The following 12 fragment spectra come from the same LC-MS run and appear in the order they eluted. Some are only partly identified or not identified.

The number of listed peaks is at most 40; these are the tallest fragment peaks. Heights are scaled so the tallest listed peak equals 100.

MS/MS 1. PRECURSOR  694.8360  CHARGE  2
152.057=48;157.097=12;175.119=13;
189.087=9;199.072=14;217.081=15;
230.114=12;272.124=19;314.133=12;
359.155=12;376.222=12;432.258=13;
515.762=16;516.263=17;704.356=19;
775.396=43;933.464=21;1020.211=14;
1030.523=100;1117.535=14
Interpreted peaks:
* 189.087 = internal-ES-CO
* 199.072 = internal-ES-H2O
* 217.081 = internal-ES
* 230.114 = internal-QT
* 272.124 = b3
* 314.133 = internal-ESP
* 359.155 = b4
* 376.222 = y3
* 515.762 = y10^2+
* 516.263 = y10^2+ isotope
* 704.356 = y6
* 775.396 = y7
* 933.464 = y9
* 1030.523 = y10
* 1117.535 = y11
Sequence: AAESPSAAAEQTQK
ID confidence: 0.90
Mass error: -0.4 ppm
Protein's organism: Ruegeria pomeroyi

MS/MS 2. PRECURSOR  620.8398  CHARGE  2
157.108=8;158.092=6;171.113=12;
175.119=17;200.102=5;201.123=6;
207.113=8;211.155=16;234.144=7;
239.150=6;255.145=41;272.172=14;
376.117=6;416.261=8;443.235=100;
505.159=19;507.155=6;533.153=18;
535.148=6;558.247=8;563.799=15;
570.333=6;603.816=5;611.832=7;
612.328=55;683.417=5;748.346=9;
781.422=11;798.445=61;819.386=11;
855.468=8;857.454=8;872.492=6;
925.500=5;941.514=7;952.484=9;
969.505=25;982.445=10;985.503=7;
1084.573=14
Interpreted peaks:
* 157.108 = y1-H2O
* 158.092 = y1-NH3
* 175.119 = y1
* 239.150 = b2-NH3
* 255.145 = y2-NH3
* 272.172 = y2
* 443.235 = y4
* 570.333 = b5
* 611.832 = p-H2O^2+
* 612.328 = p-NH3^2+
* 683.417 = b6
* 781.422 = b7-NH3
* 798.445 = b7
* 855.468 = b8
* 941.514 = a9
* 952.484 = b9-NH3
* 969.505 = b9
* 985.503 = y9
* 1084.573 = y10
Sequence: RVQSVLDGNPR
ID confidence: 0.99
Mass error: -2.7 ppm
Protein's organism: Ruegeria pomeroyi

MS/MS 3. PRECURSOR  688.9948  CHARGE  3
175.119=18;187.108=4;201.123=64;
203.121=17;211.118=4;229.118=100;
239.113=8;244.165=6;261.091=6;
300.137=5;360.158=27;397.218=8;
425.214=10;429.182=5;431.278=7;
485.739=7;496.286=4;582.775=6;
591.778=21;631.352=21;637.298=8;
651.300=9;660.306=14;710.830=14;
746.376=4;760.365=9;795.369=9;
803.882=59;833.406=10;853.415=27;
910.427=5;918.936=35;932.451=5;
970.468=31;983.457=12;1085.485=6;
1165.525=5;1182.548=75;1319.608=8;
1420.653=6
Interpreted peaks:
* 175.119 = y1
* 187.108 = internal-VS
* 201.123 = a2
* 211.118 = internal-TH-CO
* 229.118 = b2
* 239.113 = internal-TH
* 261.091 = internal-EM
* 360.158 = b3
* 425.214 = internal-SVTH
* 485.739 = y8^2+
* 582.775 = y10-H2O^2+
* 591.778 = y10^2+
* 631.352 = y5
* 651.300 = b12-H2O^2+
* 660.306 = b12^2+
* 710.830 = y12^2+
* 746.376 = b7
* 760.365 = y13^2+
* 795.369 = y14-NH3^2+
* 803.882 = y14^2+
* 833.406 = y7
* 853.415 = y15^2+
* 910.427 = y16-NH3^2+
* 918.936 = y16^2+
* 970.468 = y8
* 983.457 = y17^2+
* 1165.525 = y10-NH3
* 1182.548 = y10
* 1319.608 = b12
* 1420.653 = y12
Sequence: VEMVSVTHPDHSDAEQKR
ID confidence: 0.99
Mass error: -3.3 ppm
Protein's organism: Ruegeria pomeroyi

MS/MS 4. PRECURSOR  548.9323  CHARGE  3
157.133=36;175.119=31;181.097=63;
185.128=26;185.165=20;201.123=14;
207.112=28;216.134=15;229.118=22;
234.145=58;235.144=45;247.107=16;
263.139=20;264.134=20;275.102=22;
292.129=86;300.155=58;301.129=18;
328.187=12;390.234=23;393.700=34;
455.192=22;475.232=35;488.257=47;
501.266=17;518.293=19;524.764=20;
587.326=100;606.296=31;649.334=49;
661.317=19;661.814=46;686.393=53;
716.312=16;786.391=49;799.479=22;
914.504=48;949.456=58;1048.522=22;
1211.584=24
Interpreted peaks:
* 216.134 = y2-H2O
* 234.145 = y2
* 390.234 = y4
* 393.700 = y7^2+
* 455.192 = internal-YQY
* 475.232 = y8^2+
* 501.266 = y5-NH3
* 518.293 = y5
* 524.764 = y9^2+
* 606.296 = y10^2+
* 649.334 = y6
* 661.317 = y11-H2O^2+
* 661.814 = y11-NH3^2+
* 786.391 = y7
* 949.456 = y8
* 1048.522 = y9
* 1211.584 = y10
Sequence: AAYQYVYHMQGVSK
ID confidence: 0.99
Mass error: -0.9 ppm
Protein's organism: Ruegeria pomeroyi
Probable second peptide in the scan: ALDLVVGQQR, 2+, precursor 549.82. Ions: y1 175.119, b2 185.128, b3 300.155, y4 488.257, y5 587.326, y6 686.393, y7 799.479, y8 914.504

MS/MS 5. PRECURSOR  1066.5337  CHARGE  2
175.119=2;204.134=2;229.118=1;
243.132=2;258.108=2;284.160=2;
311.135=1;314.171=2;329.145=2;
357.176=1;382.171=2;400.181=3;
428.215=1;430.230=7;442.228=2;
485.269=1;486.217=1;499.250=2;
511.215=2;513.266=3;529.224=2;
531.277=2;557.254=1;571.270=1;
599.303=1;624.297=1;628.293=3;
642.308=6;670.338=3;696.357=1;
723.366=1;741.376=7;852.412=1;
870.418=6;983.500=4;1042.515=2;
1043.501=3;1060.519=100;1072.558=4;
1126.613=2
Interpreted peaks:
* 204.134 = y2
* 284.160 = b3-H2O
* 430.230 = y4
* 513.266 = y5-H2O
* 531.277 = y5
* 741.376 = y7-NH3
* 1126.613 = y11
Sequence: ISTLGM[Oxidation]GENSPIASNLTPEGK
ID confidence: 0.60

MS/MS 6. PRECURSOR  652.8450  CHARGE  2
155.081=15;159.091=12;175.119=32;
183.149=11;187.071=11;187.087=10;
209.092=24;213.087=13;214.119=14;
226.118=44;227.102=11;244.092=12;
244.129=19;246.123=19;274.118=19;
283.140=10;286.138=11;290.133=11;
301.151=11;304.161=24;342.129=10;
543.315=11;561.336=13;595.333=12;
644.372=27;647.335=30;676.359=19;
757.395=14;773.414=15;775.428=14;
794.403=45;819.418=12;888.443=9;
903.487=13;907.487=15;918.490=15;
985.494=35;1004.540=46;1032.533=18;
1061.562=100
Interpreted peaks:
* 155.081 = internal-GP
* 175.119 = y1
* 226.118 = b2-H2O
* 227.102 = b2-NH3
* 244.129 = b2
* 283.140 = b3-H2O
* 301.151 = b3
* 304.161 = y2
* 595.333 = y10^2+
* 647.335 = y5
* 794.403 = y6
* 907.487 = y7
* 1004.540 = y8
* 1061.562 = y9
Sequence: DKGPLFTLEER
ID confidence: 0.99
Mass error: -1.4 ppm
Protein's organism: Ruegeria pomeroyi
Probable second peptide in the scan: WMPDEPLTASR, 2+, precursor 651.81. Ions: y6 644.372, y7 773.414, y8 888.443, y9 985.494

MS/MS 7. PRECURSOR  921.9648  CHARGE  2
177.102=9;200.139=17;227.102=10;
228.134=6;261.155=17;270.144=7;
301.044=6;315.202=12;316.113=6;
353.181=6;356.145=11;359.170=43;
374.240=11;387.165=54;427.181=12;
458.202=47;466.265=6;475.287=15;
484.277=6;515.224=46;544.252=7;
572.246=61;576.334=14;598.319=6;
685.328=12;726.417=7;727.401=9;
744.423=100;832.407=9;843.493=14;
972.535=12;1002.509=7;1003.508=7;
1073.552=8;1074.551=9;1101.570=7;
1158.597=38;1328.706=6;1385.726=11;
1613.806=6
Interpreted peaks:
* 261.155 = y2
* 270.144 = internal-PAT
* 316.113 = internal-GEE
* 359.170 = a4
* 374.240 = y3
* 387.165 = b4
* 458.202 = b5
* 475.287 = y4
* 484.277 = internal-PATTL
* 515.224 = b6
* 544.252 = a7
* 572.246 = b7
* 576.334 = y5
* 598.319 = internal-PATTLN
* 685.328 = b8
* 726.417 = y7-H2O
* 727.401 = y7-NH3
* 744.423 = y7
* 843.493 = y8
* 972.535 = y9
* 1101.570 = y10
* 1158.597 = y11
* 1328.706 = y13
* 1385.726 = y14
Sequence: [Gln->pyro-Glu]-QAGFAGGLGEEVPATTLNK
ID confidence: 0.99
Mass error: -0.5 ppm
Protein's organism: Ruegeria pomeroyi
Probable second peptide in the scan: NIPEEALAAVGETTEPAK, 2+, precursor 920.47. Ions: b2 228.134, y3 315.202, y8 832.407, y10 1002.509, y11 1073.552

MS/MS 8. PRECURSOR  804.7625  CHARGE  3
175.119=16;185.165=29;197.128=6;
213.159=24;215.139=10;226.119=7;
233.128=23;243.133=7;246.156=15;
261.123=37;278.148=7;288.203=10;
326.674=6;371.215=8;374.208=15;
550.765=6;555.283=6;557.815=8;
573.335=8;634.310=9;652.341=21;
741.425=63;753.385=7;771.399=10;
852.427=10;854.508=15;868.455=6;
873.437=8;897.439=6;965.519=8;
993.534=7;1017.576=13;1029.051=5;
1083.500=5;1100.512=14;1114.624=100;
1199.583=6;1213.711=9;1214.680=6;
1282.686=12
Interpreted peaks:
* 175.119 = y1
* 185.165 = a2
* 197.128 = internal-VP
* 213.159 = b2
* 215.139 = internal-EL-CO
* 233.128 = internal-PY-CO
* 243.133 = internal-EL
* 261.123 = internal-PY
* 288.203 = y2
* 371.215 = y6^2+
* 374.208 = internal-PYL
* 557.815 = y9^2+
* 741.425 = y6
* 854.508 = y7
* 897.439 = b10-H2O
* 1017.576 = y8
* 1083.500 = b12-NH3
* 1100.512 = b12
* 1114.624 = y9
* 1199.583 = b13
Sequence: VILDSDGAGSQGVVPYLPLNELR
ID confidence: 0.45
Lower-ranked matches: VILDGEGSGSQGVVPYLPLNELR (prob. 0.40)

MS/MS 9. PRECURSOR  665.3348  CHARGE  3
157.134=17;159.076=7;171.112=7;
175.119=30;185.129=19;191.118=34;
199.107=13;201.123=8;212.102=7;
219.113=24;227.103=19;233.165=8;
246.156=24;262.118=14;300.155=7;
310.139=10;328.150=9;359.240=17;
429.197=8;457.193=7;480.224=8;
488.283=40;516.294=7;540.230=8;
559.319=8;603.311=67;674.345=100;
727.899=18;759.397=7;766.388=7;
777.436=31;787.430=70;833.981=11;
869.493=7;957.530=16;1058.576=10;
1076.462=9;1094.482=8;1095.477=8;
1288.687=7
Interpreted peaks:
* 157.134 = internal-LA-CO
* 159.076 = internal-TG
* 171.112 = internal-GI
* 175.119 = y1
* 185.129 = internal-LA
* 191.118 = a2
* 199.107 = internal-PE-CO
* 212.102 = internal-NP
* 219.113 = b2
* 227.103 = internal-PE
* 246.156 = y2
* 262.118 = internal-FN
* 300.155 = internal-LAD
* 310.139 = internal-PET-H2O
* 328.150 = internal-PET
* 359.240 = y3
* 429.197 = internal-LADE
* 457.193 = internal-PETE
* 480.224 = b4
* 488.283 = y4
* 603.311 = y5
* 674.345 = y6
* 787.430 = y7
* 957.530 = y9
* 1058.576 = y10
* 1076.462 = b10-H2O
* 1094.482 = b10
* 1095.477 = b10 isotope
Sequence: AFFNPETETGILADELAR
ID confidence: 0.99
Mass error: +1.7 ppm
Protein's organism: Ruegeria pomeroyi

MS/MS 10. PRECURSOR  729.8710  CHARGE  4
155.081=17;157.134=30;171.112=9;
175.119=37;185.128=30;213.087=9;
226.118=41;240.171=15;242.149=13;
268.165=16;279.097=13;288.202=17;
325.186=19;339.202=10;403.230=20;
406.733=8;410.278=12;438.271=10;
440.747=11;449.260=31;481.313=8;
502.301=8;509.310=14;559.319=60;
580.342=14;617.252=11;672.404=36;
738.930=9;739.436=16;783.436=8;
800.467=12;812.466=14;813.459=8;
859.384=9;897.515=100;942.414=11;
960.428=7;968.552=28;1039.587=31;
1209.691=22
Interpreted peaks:
* 155.081 = internal-PG
* 157.134 = a2
* 171.112 = internal-GI
* 175.119 = y1
* 185.128 = b2
* 226.118 = internal-PQ
* 242.149 = internal-QI
* 268.165 = internal-PGI
* 279.097 = internal-YD
* 325.186 = internal-PGIG
* 339.202 = internal-PQI
* 403.230 = y3
* 438.271 = internal-PGIGL
* 440.747 = y8-NH3^2+
* 449.260 = y8^2+
* 502.301 = y4
* 509.310 = internal-PGIGLA
* 559.319 = y5
* 672.404 = y6
* 738.930 = y15^2+
* 739.436 = y15^2+ isotope
* 783.436 = y7-NH3
* 800.467 = y7
* 859.384 = b8
* 897.515 = y8
* 960.428 = b9
* 968.552 = y9
* 1039.587 = y10
* 1209.691 = y12
Sequence: ALADDMLETMYDAPGIGLAAPQIGVLDR
ID confidence: 0.90
Mass error: +4.8 ppm
Protein's organism: Ruegeria pomeroyi

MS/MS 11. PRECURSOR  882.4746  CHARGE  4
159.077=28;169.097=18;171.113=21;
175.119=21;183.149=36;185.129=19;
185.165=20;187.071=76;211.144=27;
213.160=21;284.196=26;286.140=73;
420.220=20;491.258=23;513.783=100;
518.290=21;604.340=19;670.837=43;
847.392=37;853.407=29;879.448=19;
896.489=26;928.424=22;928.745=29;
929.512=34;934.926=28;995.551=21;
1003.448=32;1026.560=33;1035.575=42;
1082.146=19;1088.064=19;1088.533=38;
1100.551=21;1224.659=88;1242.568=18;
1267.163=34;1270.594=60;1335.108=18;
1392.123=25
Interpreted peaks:
* 175.119 = y1
* 185.165 = a2
* 213.160 = b2
* 284.196 = b3
* 420.220 = y4
* 491.258 = y5
* 513.783 = y10^2+
* 604.340 = y6
* 896.489 = b9
* 929.512 = y9
* 995.551 = b10
* 1026.560 = y10
* 1088.064 = y21^2+
* 1224.659 = y12
Sequence: IVAIANNAEVPLFGLADC[Carbamidomethyl]AIHLPTPPEVIAGSTR
ID confidence: 0.90
Mass error: +1.1 ppm
Protein's organism: Ruegeria pomeroyi

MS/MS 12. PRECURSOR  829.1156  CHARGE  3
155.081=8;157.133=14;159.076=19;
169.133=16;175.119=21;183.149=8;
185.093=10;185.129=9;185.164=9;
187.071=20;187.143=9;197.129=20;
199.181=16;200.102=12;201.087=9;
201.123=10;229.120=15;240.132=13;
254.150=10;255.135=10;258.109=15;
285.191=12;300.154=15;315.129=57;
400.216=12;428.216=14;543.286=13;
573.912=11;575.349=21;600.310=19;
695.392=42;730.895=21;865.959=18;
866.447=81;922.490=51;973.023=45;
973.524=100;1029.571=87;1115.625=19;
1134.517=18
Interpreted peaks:
* 159.076 = a2
* 175.119 = y1
* 187.071 = b2
* 200.102 = internal-AAG
* 258.109 = b3
* 315.129 = b4
* 400.216 = a5
* 428.216 = b5
* 575.349 = y5
* 865.959 = y17^2+
* 922.490 = y18^2+
* 973.023 = y19^2+
* 973.524 = y19^2+ isotope
* 1029.571 = y20^2+
Sequence: DAAGLLTLAAEAGSAVIDRDSLISR
ID confidence: 0.90
Mass error: +2.6 ppm
Protein's organism: Ruegeria pomeroyi

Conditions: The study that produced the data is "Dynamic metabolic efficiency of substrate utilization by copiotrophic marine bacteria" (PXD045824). The study's record names Alteromonas macleodii and Ruegeria pomeroyi DSS-3. Sample details: strain: DSS-3; material: cells; medium: acetate. Protein cleavage by trypsin. These spectra were measured on Orbitrap Fusion.